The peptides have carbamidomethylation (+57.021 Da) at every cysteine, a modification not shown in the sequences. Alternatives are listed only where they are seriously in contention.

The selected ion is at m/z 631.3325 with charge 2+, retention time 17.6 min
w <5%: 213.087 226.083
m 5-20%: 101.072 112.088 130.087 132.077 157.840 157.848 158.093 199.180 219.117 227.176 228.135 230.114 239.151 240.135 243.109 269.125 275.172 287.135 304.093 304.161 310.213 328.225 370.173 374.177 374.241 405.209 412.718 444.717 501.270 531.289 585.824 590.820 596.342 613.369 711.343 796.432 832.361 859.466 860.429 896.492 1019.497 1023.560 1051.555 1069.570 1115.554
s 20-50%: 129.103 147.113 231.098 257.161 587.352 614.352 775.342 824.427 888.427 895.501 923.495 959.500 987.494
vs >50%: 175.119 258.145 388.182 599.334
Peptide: M[Oxidation]VDREQLVQK
Confidence: high, 90%
Modified residues: oxidation on M1; Mass error: +0.7 ppm; Bonds covered: 4 of 9; Protein's organism: Homo sapiens; Stretches of unproven order: M1-Q6
Peaks accounted for: 147.113 is y1 | 275.172 is y2 | 374.241 is y3 | 775.342 is b6 | 888.427 is b7 | 444.717 is b7(2+) | 987.494 is b8 | 1115.554 is b9 | 129.103 is y1-18 | 130.087 is y1-17 | 257.161 is y2-18 | 258.145 is y2-17 | 711.343 is b6-64 | 824.427 is b7-64 | 923.495 is b8-64 | 1051.555 is b9-64 | 219.117 is a2 | 860.429 is a7 | 959.500 is a8 | 599.334 is prec-64(2+) | 101.072 is Q immonium | 112.088 is R-17 immonium

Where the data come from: organism=Homo sapiens. Conditions of this sample: strain: SK-LMS-1; material: cell lysate; genotype: HDAC4-GFP expression; treatment: HDAC4-GFP pull-down (GFP-Trap beads); extract: immunoprecipitate, in-gel trypsin digest; method: nano LC-MS/MS, Top20 data-dependent acquisition. Proteolytic enzyme: trypsin. The spectra were recorded with HCD fragmentation.